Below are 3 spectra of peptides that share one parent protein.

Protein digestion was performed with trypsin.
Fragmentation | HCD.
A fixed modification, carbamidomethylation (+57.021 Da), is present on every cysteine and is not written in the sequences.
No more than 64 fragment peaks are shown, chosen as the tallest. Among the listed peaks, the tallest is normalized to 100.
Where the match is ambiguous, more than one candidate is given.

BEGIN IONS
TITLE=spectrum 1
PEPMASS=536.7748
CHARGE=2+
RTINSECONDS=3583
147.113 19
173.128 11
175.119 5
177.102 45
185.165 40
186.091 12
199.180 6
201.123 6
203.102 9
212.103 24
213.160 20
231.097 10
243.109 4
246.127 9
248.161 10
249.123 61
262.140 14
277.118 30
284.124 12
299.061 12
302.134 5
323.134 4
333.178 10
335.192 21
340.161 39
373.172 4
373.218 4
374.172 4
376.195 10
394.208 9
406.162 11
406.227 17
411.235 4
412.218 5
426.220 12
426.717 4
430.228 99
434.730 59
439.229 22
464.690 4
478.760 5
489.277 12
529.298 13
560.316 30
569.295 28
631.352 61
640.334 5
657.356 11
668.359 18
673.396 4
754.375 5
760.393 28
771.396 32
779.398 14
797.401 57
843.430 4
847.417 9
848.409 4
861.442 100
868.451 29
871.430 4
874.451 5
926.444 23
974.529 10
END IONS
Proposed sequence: GFPNQVPADK
How sure: 0.99
Alternative assignments: none close
Peak assignments: 147.11 (y1); 177.10 (a2); 262.14 (y2); 284.12 (int. PAD); 333.18 (y3); 340.16 (int. PNQ); 412.22 (y4-H2O); 426.22 (y8-NH3^2+); 430.23 (y4); 434.73 (y8^2+); 439.23 (int. PNQV); 529.30 (y5); 640.33 (y6-NH3); 657.36 (y6); 754.38 (y7-NH3); 771.40 (y7); 868.45 (y8); 926.44 (b9)
Looks chimeric with: VLTEAAINSR (2+, m/z 537.30): 175.12 (y1); 213.16 (b2); 376.20 (y3); 489.28 (y4); 560.32 (y5); 631.35 (y6); 760.39 (y7); 861.44 (y8); 974.53 (y9)

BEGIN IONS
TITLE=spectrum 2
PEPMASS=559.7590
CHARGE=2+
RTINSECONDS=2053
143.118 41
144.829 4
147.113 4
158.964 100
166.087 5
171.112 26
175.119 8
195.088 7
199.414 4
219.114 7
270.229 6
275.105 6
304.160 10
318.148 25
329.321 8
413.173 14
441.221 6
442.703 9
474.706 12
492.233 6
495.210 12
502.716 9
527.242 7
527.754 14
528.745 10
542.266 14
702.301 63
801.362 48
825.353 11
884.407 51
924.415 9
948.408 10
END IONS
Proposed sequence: AVM(ox)VCTHER
How sure: 0.99
Alternative assignments: none close
Peak assignments: 143.12 (a2); 171.11 (b2); 175.12 (y1); 304.16 (y2); 318.15 (b3); 441.22 (y3); 442.70 (y7-CH4SO^2+); 474.71 (y7^2+); 542.27 (y4); 702.30 (y5); 801.36 (y6); 884.41 (y7-CH4SO); 948.41 (y7)

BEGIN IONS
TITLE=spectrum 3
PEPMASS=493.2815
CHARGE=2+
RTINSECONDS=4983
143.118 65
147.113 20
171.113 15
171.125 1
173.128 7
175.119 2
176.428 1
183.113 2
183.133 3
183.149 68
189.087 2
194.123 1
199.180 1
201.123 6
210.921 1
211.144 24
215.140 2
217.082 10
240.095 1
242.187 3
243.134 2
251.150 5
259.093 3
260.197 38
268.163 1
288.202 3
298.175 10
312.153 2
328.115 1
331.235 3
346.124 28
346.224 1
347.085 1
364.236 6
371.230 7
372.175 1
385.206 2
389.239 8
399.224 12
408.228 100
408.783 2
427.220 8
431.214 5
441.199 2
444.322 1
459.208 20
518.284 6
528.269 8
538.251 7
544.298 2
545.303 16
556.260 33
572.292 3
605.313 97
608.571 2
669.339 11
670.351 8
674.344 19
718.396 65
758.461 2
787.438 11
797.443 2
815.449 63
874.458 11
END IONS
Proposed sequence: GLPLSEEIK
How sure: 0.99
Alternative assignments: none close
Peak assignments: 143.12 (a2); 147.11 (y1); 171.11 (b2); 173.13 (int. LS-CO); 183.11 (int. LS-H2O); 183.15 (int. LP-CO); 189.09 (int. SE-CO); 201.12 (int. LS); 211.14 (int. LP); 215.14 (int. EI-CO); 217.08 (int. SE); 242.19 (y2-H2O); 243.13 (int. EI); 259.09 (int. EE); 260.20 (y2); 268.16 (b3); 298.18 (int. PLS); 328.12 (int. SEE-H2O); 346.12 (int. SEE); 371.23 (y3-H2O); 372.18 (int. EEI); 389.24 (y3); 399.22 (y7-H2O^2+); 408.23 (y7^2+); 427.22 (int. PLSE); 459.21 (int. LSEE); 518.28 (y4); 556.26 (int. PLSEE); 605.31 (y5); 718.40 (y6); 797.44 (y7-H2O); 815.45 (y7)

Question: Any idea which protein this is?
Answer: HD-GYP domain-containing protein (B9G79_10215, A0A1Z3N8W7, Bdellovibrio bacteriovorus).

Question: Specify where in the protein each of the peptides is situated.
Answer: GLPLSEEIK (366-374), AVMVCTHER (375-383), GFPNQVPADK (388-397).

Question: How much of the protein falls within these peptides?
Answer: The protein has 457 residues and they cover 28 of them (6%).